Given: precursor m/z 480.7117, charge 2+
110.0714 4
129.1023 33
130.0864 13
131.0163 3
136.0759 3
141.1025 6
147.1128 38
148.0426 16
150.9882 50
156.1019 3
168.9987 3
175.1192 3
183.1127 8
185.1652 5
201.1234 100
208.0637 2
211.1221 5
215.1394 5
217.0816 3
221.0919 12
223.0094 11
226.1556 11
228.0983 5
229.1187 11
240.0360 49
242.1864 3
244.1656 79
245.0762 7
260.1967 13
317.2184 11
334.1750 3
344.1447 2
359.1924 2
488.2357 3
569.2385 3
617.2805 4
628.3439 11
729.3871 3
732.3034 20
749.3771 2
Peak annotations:
| m/z | ion |
|---|---|
| 129.1023 | y1-H2O |
| 130.0864 | y1-NH3 |
| 147.1128 | y1 |
| 201.1234 | a2 |
| 217.0816 | int. DE-CO |
| 226.1556 | y2-H2O |
| 229.1187 | b2 |
| 244.1656 | y2 |
| 245.0762 | int. DE |
| 344.1447 | b3 |
| 359.1924 | y3 |
| 488.2357 | y4 |
| 617.2805 | y5 |
| 732.3034 | y6 |
Proposed sequence: DLDEEDPK
Est. probability: 99%
Formula: C39H61N9O19
Calculated mass: 959.4084 Da
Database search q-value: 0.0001
Organism: Bacillus subtilis
Measured neutral mass: 959.409 Da
Order taken from the database: D1-L2

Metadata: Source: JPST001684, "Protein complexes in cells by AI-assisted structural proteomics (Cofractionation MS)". This sample is of Bacillus subtilis subsp. subtilis str. 168 origin. Experimental condition: strain: 168. Proteins were cut into peptides with trypsin. Source instrument: Q Exactive.